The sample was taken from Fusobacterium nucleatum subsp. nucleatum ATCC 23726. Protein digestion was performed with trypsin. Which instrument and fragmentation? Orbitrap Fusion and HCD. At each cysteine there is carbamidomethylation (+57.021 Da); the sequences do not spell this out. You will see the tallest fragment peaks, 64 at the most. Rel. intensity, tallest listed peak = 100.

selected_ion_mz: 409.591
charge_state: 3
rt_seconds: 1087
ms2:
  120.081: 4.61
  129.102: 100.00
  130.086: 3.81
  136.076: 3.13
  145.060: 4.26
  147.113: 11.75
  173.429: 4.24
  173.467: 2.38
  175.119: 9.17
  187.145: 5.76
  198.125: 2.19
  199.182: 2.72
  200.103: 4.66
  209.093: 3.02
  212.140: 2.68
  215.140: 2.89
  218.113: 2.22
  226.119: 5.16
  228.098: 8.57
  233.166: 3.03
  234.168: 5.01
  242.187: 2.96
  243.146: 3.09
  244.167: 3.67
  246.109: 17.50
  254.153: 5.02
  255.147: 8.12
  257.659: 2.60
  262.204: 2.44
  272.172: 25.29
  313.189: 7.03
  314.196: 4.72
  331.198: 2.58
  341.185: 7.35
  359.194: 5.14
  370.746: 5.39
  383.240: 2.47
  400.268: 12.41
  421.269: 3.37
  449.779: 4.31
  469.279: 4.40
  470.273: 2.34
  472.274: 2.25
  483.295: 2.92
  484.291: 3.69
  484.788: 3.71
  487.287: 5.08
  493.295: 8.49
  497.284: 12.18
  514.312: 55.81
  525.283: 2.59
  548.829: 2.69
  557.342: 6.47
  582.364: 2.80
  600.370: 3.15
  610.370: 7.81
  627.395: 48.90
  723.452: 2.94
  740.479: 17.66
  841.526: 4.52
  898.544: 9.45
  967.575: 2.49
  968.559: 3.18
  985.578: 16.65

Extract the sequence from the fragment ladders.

The precursor at m/z 409.591, charge 3+, has a neutral mass of 1225.751 Da.

y series read C-terminus first; origin at water plus a proton (19.018):
y1 175.119: +156.101 = R
y2 272.172: +97.053 = P
y3 400.268: +128.096 = K
y4 514.312: +114.044 = N
y5 627.395: +113.083 = L/I
y6 740.479: +113.084 = L/I
y7 841.526: +101.047 = T
y8 898.544: +57.018 = G
y9 985.578: +87.034 = S
Last y ion to MH+: 241.18 = a gap consistent with K + L/I

b series, N-terminal end first, starting from the mass of a proton (1.007):
b2 242.187: +241.180 = a gap consistent with K + L/I
b(n) 487.287: +245.100 = a gap consistent with M + N
b(n) 600.370: +113.083 = L/I

Result: [gap 241.180]SGTLLNKPR, incomplete where a mass is shown. L = Leu or Ile.

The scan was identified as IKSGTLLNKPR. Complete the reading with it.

The gap of 241.180 is IK, calculated 241.179.
Peptide mass: 1225.751 Da (calculated).

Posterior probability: 99%
Interpreted peaks:
145.060: int SG
175.119: y1
187.145: int TL-CO
215.140: int TL
228.098: int SGT-H2O
242.187: b2
243.146: int NK
246.109: int SGT
255.147: y2-NH3
257.659: y4++
272.172: y2
359.194: int SGTL
370.746: y6++
383.240: y3-NH3
400.268: y3
421.269: y7++
449.779: y8++
469.279: b5-H2O
484.291: y9-H2O++
484.788: y9-H2O++ isotope
487.287: b5
493.295: y9++
497.284: y4-NH3
514.312: y4
548.829: y10-NH3++
557.342: y10++
582.364: b6-H2O
600.370: b6
610.370: y5-NH3
627.395: y5
723.452: y6-NH3
740.479: y6
841.526: y7
898.544: y8
967.575: y9-H2O
968.559: y9-NH3
985.578: y9